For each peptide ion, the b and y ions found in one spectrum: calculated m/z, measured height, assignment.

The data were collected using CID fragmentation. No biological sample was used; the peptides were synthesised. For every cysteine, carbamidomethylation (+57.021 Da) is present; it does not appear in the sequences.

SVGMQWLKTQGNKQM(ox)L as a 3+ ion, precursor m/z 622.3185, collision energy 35
187.11; 2 <b2>
244.13; 2 <b3>
268.15; 1 <y4++>
279.14; 1 <y2>
325.17; 1 <y5++>
353.68; 1 <y6++>
375.17; 2 <b4>
407.20; 1 <y3>
417.71; 1 <y7++>
465.75; 1 <b8++>
468.23; 3 <y8++>
503.23; 3 <b5>
516.27; 3 <b9++>
532.28; 9 <y9++>
535.29; 2 <y4>
580.30; 8 <b10++>
588.82; 9 <y10++>
608.81; 3 <b11++>
649.33; 1 <y5>
665.83; 1 <b12++>
681.86; 15 <y11++>
689.31; 2 <b6>
706.36; 8 <y6>
729.88; 3 <b13++>
745.89; 20 <y12++>
793.91; 6 <b14++>
802.39; 6 <b7>
811.41; 5 <y13++>
834.41; 1 <y7>
839.92; 100 <y14++>
867.43; 14 <b15++>
889.46; 1 <y15++>
930.49; 2 <b8>
935.46; 1 <y8>
1031.53; 1 <b9>
1063.56; 1 <y9>
1159.59; 1 <b10>
1216.61; 1 <b11>
1362.72; 1 <y11>
1458.75; 1 <b13>

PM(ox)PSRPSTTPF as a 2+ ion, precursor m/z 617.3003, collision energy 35
245.10; 31 <b2>
263.14; 21 <y2>
342.15; 1 <b3>
364.19; 2 <y3>
429.18; 1 <b4>
435.71; 1 <b8++>
465.23; 1 <y4>
486.23; 6 <b9++>
495.26; 3 <y9++>
534.76; 4 <b10++>
568.77; 4 <y10++>
585.28; 48 <b5>
649.32; 5 <y6>
682.33; 1 <b6>
769.37; 1 <b7>
805.42; 1 <y7>
870.41; 1 <b8>
892.45; 1 <y8>
971.46; 16 <b9>
989.51; 100 <y9>
1068.51; 1 <b10>
1136.54; 1 <y10>

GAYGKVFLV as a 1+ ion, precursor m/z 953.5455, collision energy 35
292.13; 1 <b3>
349.15; 5 <b4>
378.24; 1 <y3>
477.25; 10 <b5>
477.31; 10 <y4>
576.31; 34 <b6>
605.40; 2 <y5>
662.42; 4 <y6>
723.38; 36 <b7>
825.49; 7 <y7>
836.47; 100 <b8>
896.52; 1 <y8>

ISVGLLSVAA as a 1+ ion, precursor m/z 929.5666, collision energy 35
347.19; 1 <y4>
357.21; 2 <b4>
460.28; 6 <y5>
470.30; 16 <b5>
573.36; 3 <y6>
583.38; 20 <b6>
630.38; 5 <y7>
670.41; 11 <b7>
729.45; 9 <y8>
769.48; 83 <b8>
816.48; 5 <y9>
840.52; 100 <b9>

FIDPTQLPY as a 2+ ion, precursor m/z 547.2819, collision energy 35
182.08; 46 <y1>
261.16; 31 <b2>
279.13; 57 <y2>
376.19; 26 <b3>
392.22; 28 <y3>
473.24; 8 <b4>
574.29; 6 <b5>
621.32; 1 <y5>
702.35; 26 <b6>
718.38; 8 <y6>
815.43; 63 <b7>
833.40; 93 <y7>
912.48; 100 <b8>
946.49; 3 <y8>

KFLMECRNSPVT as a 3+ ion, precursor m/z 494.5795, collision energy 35
195.13; 1 <b3++>
219.13; 1 <y2>
276.17; 1 <b2>
316.19; 1 <y3>
325.17; 1 <b5++>
337.19; 1 <y6++>
389.25; 1 <b3>
403.22; 1 <y4>
405.19; 1 <b6++>
417.20; 1 <y7++>
481.72; 4 <y8++>
483.24; 27 <b7++>
517.26; 1 <y5>
520.30; 2 <b4>
540.26; 1 <b8++>
547.24; 1 <y9++>
583.78; 4 <b9++>
603.78; 1 <y10++>
632.30; 5 <b10++>
649.34; 2 <b5>
673.36; 4 <y6>
677.32; 6 <y11++>
681.84; 100 <b11++>
809.37; 1 <b6>
833.39; 1 <y7>
962.44; 1 <y8>
965.47; 1 <b7>
1079.51; 1 <b8>
1093.48; 1 <y9>

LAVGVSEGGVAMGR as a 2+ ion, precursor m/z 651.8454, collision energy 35
185.13; 2 <b2>
232.14; 11 <y2>
284.20; 6 <b3>
324.17; 1 <y7++>
341.22; 18 <b4>
363.18; 19 <y3>
432.21; 4 <y9++>
434.22; 38 <y4>
440.29; 37 <b5>
481.74; 6 <y10++>
510.25; 11 <y11++>
527.32; 10 <b6>
533.29; 9 <y5>
559.78; 76 <y12++>
590.31; 24 <y6>
595.30; 16 <y13++>
647.33; 30 <y7>
656.36; 3 <b7>
713.38; 9 <b8>
770.40; 6 <b9>
776.37; 29 <y8>
863.40; 100 <y9>
869.47; 19 <b10>
940.51; 13 <b11>
962.47; 11 <y10>
1019.49; 40 <y11>
1071.55; 17 <b12>
1118.56; 11 <y12>
1128.57; 7 <b13>
1189.60; 1 <y13>